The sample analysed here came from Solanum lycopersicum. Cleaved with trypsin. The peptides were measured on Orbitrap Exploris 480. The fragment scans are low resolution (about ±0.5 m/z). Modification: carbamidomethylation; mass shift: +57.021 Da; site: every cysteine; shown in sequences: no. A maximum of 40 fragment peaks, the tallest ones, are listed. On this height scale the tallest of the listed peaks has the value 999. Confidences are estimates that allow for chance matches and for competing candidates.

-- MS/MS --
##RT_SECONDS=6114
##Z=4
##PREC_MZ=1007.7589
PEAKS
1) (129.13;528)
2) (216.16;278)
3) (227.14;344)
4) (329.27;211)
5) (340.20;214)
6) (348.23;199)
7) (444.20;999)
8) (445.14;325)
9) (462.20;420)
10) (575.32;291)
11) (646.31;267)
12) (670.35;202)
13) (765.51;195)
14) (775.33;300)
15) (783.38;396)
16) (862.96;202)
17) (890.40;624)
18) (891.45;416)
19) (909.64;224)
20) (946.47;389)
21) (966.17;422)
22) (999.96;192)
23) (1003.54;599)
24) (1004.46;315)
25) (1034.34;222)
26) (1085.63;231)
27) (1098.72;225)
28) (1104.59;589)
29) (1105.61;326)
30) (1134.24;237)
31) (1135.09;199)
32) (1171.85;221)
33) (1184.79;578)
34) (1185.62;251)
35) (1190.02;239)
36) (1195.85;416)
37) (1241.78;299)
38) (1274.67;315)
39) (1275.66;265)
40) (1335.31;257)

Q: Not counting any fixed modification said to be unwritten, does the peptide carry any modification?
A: No, none to report.

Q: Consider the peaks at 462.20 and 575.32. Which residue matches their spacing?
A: The gap is 113.12, which matches leucine or isoleucine (L/I), residue mass 113.08.

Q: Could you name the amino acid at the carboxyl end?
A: Lysine, symbol K.

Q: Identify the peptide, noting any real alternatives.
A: {"SKLDPELYGNQNSTITAEHIEGKLDGLTIDEAINSNK": "99%"}

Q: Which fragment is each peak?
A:
- y3, 348.23
- y4, 462.20
- y5, 575.32
- y6, 646.31
- y7, 775.33
- y8, 890.40
- y10, 1104.59
- y12, 1274.67
- y19^2+, 1034.34
- y20^2+, 1098.72
- y21^2+, 1134.24
- y22^2+, 1184.79
- y25^2+, 1335.31
- y33^3+, 1195.85
- b2, 216.16
- b3, 329.27
- b4, 444.20
- b6, 670.35
- b7, 783.38
- b8, 946.47
- y1-H2O, 129.13
- b14-H2O^2+ or b7-H2O, 765.51
- y9 or b9, 1003.54
- b4 iso1, 445.14
- y8 iso1, 891.45
- y10 iso1, 1105.61
- y12 iso1, 1275.66